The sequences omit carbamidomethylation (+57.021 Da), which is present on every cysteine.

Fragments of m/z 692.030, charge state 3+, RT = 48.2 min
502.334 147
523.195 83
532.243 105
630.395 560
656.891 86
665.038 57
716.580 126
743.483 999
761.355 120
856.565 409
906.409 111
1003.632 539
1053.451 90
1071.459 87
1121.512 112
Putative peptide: QVGYTPDYM[Oxidation]FLLQTILR
Confidence: 90%
Monoisotopic mass: 2073.0605 Da
Intensity explained: 87%
Cleavages seen: 6 of 16
Peak assignments: y6 743.483, y5 630.395, y8 1003.632, y7 856.565, y4 502.334, b7 761.355, b8-H2O 906.409, b5-NH3 532.243, b9-H2O 1053.451, b9 1071.459

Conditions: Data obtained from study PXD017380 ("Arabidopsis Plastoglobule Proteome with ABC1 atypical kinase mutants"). Species sampled: Arabidopsis thaliana. Recorded for this sample: strain: Col-0; time: 2.5 weeks growth; medium: soil, 16 hour photoperiod. Protease for the digest: trypsin. MS instrument: Q Exactive.